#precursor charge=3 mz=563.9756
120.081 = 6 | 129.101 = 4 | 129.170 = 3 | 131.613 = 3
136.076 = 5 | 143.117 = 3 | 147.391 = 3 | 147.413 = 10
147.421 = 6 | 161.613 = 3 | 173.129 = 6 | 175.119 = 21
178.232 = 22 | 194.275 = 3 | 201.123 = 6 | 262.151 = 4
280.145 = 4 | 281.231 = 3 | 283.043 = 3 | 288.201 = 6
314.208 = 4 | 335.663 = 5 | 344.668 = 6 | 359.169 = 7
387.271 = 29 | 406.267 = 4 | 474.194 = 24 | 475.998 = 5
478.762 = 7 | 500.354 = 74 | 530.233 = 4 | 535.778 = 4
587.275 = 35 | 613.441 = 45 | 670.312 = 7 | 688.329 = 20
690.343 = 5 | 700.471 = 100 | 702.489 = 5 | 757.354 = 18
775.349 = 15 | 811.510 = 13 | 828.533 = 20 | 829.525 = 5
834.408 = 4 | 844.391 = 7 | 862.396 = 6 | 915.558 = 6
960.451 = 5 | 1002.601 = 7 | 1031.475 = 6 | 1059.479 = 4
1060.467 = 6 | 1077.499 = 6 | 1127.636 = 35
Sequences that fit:
1) SRN(deam)DITSSQSLLVIR (0.98)
Explained intensity: 75%
Bond coverage: 12 of 14
Protein match: Leucine-rich PPR motif-containing protein, mitochondrial (LOC113497831, A0A7E5VYJ3)
Identified fragments: 175.119 is y1; 288.201 is y2; 387.271 is y3; 500.354 is y4; 613.441 is y5; 700.471 is y6; 828.533 is y7; 915.558 is y8; 1002.601 is y9; 359.169 is b3; 474.194 is b4; 587.275 is b5; 688.329 is b6; 344.668 is b6++; 775.349 is b7; 862.396 is b8; 1077.499 is b10; 811.510 is y7-NH3; 670.312 is b6-H2O; 335.663 is b6-H2O++; 757.354 is b7-H2O; 844.391 is b8-H2O; 1059.479 is b10-H2O; 1060.467 is b10-NH3; 530.233 is b10-H2O++; 173.129 is internal SL-CO; 201.123 is internal SL; 314.208 is internal SLL

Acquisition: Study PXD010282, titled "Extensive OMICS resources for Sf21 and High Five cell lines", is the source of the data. Species in the dataset: Spodoptera frugiperda and Trichoplusia ni. Proteins were subjected to digestion with trypsin. Peaks come from MaxQuant's processed lists, in which most multiply charged fragments are given as 1+.